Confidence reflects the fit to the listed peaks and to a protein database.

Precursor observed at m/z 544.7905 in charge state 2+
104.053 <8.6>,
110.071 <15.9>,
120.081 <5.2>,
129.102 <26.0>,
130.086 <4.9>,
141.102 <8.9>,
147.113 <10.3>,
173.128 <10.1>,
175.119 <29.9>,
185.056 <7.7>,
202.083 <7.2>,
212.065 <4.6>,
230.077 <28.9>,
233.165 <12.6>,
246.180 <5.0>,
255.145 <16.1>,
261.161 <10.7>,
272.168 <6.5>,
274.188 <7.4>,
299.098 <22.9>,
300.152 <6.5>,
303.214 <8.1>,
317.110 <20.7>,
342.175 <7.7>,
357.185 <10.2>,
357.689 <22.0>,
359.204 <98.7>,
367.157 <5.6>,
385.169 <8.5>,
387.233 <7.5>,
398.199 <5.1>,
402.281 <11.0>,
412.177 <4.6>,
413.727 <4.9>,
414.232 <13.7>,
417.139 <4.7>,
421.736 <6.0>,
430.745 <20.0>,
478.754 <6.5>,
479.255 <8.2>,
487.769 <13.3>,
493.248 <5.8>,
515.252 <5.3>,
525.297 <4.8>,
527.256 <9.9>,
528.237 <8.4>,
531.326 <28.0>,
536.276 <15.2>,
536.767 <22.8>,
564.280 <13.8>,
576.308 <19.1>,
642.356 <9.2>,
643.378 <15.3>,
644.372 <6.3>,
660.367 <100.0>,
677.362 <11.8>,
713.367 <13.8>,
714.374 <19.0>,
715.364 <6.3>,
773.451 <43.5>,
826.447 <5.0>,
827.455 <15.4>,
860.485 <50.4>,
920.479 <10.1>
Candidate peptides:
1) (+26.02)-AADKLGTQMK: 0.35
Observed mass: 1087.566 Da
Fragment annotation: 129.102 y1-H2O+ | 536.276 parent-NH3++ | 564.280 y5+ | 677.362 y6+ | 147.113 y1+ | 920.479 y8+ | 141.102 a2+ | 104.053 Imm-M | 130.086 y1-NH3+ | 525.297 b5+

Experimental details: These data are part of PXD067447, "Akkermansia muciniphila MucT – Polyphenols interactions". The sample material stems from Akkermansia muciniphila ATCC BAA-835. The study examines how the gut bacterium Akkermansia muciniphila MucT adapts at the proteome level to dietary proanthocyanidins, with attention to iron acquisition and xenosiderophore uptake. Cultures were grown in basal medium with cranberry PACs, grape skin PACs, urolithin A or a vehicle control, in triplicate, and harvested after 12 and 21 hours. Experimental condition: strain: MucT (ATCC BAA-835); material: cells; medium: basal medium; treatment: vehicle control; time: 21 h. enzyme=trypsin. The spectra come from Orbitrap Exploris 480, and fragmentation was by HCD.